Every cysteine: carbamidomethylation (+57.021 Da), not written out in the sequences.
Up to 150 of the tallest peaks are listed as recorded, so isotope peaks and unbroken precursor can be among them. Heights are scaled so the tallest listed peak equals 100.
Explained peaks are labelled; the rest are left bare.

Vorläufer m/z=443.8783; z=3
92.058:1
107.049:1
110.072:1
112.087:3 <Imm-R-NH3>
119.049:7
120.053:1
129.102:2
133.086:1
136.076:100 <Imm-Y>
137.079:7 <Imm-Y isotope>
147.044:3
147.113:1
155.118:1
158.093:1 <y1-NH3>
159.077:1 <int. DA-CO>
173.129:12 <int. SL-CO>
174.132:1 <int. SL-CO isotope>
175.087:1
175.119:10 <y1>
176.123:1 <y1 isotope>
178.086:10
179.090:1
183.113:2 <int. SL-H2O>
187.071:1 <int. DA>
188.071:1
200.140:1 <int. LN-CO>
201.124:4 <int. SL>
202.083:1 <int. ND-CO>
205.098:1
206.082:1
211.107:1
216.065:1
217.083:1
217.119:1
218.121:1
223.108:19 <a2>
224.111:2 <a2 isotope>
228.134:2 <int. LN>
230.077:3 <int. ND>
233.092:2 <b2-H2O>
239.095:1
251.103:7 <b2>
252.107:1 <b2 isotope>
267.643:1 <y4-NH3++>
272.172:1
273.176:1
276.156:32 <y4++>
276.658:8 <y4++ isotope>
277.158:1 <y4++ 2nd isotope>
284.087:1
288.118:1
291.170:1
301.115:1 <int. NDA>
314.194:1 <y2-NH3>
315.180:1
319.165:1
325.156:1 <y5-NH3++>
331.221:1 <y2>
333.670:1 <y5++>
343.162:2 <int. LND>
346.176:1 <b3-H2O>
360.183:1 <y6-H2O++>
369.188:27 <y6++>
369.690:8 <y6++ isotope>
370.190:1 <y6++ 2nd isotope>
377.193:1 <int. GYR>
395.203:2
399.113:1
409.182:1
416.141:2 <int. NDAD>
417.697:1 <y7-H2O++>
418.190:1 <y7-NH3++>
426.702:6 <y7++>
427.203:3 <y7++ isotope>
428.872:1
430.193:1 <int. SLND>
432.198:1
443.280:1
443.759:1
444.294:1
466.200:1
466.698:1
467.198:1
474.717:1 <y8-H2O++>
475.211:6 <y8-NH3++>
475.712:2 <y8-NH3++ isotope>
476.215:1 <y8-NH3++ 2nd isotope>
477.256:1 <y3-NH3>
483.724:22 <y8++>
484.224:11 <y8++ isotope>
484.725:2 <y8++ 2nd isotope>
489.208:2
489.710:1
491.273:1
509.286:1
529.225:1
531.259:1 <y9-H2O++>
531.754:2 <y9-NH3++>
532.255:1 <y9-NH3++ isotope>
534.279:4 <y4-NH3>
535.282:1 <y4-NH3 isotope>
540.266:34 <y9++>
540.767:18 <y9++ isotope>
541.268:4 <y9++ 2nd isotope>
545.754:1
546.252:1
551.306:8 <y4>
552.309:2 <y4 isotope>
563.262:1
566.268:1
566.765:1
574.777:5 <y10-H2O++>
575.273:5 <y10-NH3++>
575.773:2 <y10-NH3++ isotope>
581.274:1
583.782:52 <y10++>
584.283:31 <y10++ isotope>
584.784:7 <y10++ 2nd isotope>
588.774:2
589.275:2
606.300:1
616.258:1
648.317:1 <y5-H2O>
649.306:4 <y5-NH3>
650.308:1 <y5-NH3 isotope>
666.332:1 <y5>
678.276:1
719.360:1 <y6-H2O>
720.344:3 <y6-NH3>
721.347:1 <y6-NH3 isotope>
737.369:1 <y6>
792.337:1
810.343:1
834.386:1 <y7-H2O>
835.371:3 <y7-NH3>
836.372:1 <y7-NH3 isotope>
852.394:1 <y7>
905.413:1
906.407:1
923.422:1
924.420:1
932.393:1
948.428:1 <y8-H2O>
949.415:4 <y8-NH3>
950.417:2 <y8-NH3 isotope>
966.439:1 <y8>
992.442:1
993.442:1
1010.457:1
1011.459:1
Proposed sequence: YSLNDADGYRR
Confidence: 99%
Other possibilities: none
Formula: C56H84N18O20
Calculated mass: 1328.6109 Da
Mass error: +1.6 ppm
Intensity explained: 88%
Cleavages seen: 9 of 10
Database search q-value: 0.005
Protein: RE04513p (Ccp84Ag, Q8MRD2)
Position in protein: 87-97
Protein's organism: Drosophila melanogaster
Residues the ladder does not order: G8-Y9

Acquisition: The biological material was derived from Drosophila melanogaster. Conditions of this sample: material: third instar larvae; genotype: mef2-Gal4 > UAS-Nep4A::roGFP (muscle overexpression of GFP-tagged Nep4); treatment: bait: Nep4A::roGFP; extract: anti-GFP pull-down, on-bead tryptic digest. Proteolytic enzyme: trypsin. The peptides were measured on Q Exactive.